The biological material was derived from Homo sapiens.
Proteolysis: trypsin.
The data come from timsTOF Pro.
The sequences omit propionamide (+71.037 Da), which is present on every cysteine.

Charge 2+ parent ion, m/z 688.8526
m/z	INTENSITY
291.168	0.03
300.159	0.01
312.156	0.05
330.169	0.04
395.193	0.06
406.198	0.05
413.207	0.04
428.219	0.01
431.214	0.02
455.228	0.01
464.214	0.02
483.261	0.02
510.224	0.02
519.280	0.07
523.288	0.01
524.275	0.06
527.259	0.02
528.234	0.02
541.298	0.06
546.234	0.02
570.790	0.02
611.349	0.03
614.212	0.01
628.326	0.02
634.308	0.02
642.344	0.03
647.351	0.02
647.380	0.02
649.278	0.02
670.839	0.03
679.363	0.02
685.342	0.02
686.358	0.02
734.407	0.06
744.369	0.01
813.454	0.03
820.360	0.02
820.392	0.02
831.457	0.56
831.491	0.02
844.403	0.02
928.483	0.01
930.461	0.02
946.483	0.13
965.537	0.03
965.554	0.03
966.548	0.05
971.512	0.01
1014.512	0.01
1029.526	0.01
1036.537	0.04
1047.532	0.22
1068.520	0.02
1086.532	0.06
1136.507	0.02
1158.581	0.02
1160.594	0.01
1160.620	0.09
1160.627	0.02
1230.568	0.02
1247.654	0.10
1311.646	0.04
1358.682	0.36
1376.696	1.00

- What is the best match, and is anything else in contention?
  ESLTDPSKLDSGK (confidence 99%)

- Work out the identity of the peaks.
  {"1376.696": "p", "831.457": "y8", "1047.532": "y10", "946.483": "y9", "1247.654": "y12", "1160.620": "y11", "519.280": "y5", "524.275": "y10^2+", "541.298": "internal PSKLD", "734.407": "y7", "1086.532": "b10", "312.156": "b3-18", "406.198": "y4", "413.207": "b4-18", "330.169": "b3", "291.168": "y3", "813.454": "y8-18", "647.380": "y6", "431.214": "b4", "1230.568": "b12", "1068.520": "b10-18", "546.234": "b5", "528.234": "b5-18", "428.219": "internal DPSK", "1029.526": "y10-18", "971.512": "b9", "928.483": "y9-18"}